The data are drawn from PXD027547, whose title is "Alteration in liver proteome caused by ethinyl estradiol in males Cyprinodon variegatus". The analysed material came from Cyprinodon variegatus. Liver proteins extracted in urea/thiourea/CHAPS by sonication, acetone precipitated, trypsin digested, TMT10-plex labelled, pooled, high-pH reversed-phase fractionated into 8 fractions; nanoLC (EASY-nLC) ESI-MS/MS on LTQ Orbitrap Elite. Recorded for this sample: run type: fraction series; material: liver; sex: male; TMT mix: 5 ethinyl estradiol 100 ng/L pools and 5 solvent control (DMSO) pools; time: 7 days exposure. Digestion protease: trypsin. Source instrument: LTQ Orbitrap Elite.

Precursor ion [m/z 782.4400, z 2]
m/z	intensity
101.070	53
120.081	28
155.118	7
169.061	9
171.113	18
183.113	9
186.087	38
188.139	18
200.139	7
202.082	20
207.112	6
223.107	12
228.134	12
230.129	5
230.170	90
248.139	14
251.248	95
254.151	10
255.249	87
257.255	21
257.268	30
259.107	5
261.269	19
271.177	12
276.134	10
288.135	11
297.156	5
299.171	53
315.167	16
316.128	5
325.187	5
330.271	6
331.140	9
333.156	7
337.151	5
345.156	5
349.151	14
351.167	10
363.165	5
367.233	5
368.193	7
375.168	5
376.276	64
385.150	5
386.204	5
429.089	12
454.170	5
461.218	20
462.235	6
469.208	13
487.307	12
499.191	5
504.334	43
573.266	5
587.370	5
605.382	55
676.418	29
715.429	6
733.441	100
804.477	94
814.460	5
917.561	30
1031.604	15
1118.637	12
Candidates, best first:
#1 LGQFSNLAGATQK[TMT6plex] | 99%
PTMs: a TMT 6/10/11-plex tag on K13
Molecular formula: C66[13C]4H115N18[15N]O21
Mass error: +2.2 ppm
Source protein: 15-hydroxyprostaglandin dehydrogenase [NAD(+)] (A0A3Q2EKM4)
Protein's organism: Cyprinodon variegatus
Order taken from the database: L1-G2
Explained peaks:
101.070	53	immonium Q
120.081	28	immonium F
155.118	7	n/a
169.061	9	n/a
171.113	18	b_2
183.113	9	n/a
186.087	38	int GQ
188.139	18	n/a
200.139	7	int NL-CO
202.082	20	int SN
207.112	6	n/a
223.107	12	n/a
228.134	12	int NL
230.129	5	n/a
230.170	90	intact tag
248.139	14	int QF-CO
251.248	95	n/a
254.151	10	n/a
255.249	87	n/a
257.255	21	n/a
257.268	30	n/a
259.107	5	n/a
261.269	19	n/a
271.177	12	a_3
276.134	10	int QF
288.135	11	n/a
297.156	5	int SNL-H2O
299.171	53	b_3
315.167	16	int SNL
316.128	5	n/a
325.187	5	n/a
330.271	6	n/a
331.140	9	int FSN-H2O
333.156	7	int GQF
337.151	5	n/a
345.156	5	int QFS-H2O
349.151	14	int FSN
351.167	10	n/a
363.165	5	int QFS
367.233	5	n/a
368.193	7	n/a
375.168	5	n/a
376.276	64	y_1
385.150	5	n/a
386.204	5	int SNLA
429.089	12	n/a
454.170	5	n/a
461.218	20	n/a
462.235	6	int FSNL
469.208	13	n/a
487.307	12	y_2-NH3
499.191	5	n/a
504.334	43	y_2
573.266	5	n/a
587.370	5	y_3-H2O
605.382	55	y_3
676.418	29	y_4
715.429	6	y_5-H2O
733.441	100	y_5
804.477	94	y_6
814.460	5	n/a
917.561	30	y_7
1031.604	15	y_8
1118.637	12	y_9